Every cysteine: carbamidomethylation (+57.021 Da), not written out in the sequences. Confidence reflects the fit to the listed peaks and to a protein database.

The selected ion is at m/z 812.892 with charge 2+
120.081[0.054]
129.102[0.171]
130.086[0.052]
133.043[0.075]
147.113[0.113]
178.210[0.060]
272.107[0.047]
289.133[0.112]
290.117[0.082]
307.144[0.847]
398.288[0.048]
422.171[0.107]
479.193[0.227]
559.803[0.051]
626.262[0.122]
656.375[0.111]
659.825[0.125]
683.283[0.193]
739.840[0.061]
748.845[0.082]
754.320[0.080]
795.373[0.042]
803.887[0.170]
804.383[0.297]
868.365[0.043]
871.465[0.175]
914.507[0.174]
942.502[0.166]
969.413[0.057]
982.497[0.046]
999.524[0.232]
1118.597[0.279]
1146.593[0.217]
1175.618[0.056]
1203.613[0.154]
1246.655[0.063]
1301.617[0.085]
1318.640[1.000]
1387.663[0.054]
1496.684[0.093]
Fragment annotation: [(120.08, "immonium F"), (129.10, "y1-H2O"), (130.09, "y1-NH3"), (133.04, "immonium C(cam)"), (147.11, "y1"), (289.13, "y2-H2O"), (290.12, "y2-NH3"), (307.14, "y2"), (398.29, "b3"), (422.17, "y3"), (479.19, "y4"), (626.26, "y5"), (656.38, "b5"), (659.83, "b12 2+"), (683.28, "y6"), (739.84, "b13 2+"), (748.85, "y13 2+"), (754.32, "y7"), (803.89, "parent-H2O 2+"), (804.38, "parent-NH3 2+"), (868.37, "y8"), (871.47, "b7"), (914.51, "a8"), (942.50, "b8"), (969.41, "y9"), (982.50, "b9-NH3"), (999.52, "b9"), (1118.60, "a10"), (1146.59, "b10"), (1175.62, "a11"), (1203.61, "b11"), (1301.62, "b12-NH3"), (1318.64, "b12"), (1496.68, "y13")]
Putative peptide: KLREETNAGFGDCK
Certainty: very strong, 99%
Not ruled out: none found
Molecular formula: C67H109N21O24S; Calculated monoisotopic mass: 1623.7675 Da; Explained intensity: 95%; Bonds covered: 11 of 13; Precursor neutral mass: 1623.769 Da; Residues whose order the peaks leave open: L2-R3

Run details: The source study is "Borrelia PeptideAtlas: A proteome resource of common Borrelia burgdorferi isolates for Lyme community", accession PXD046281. The sample analysed here came from Borreliella burgdorferi.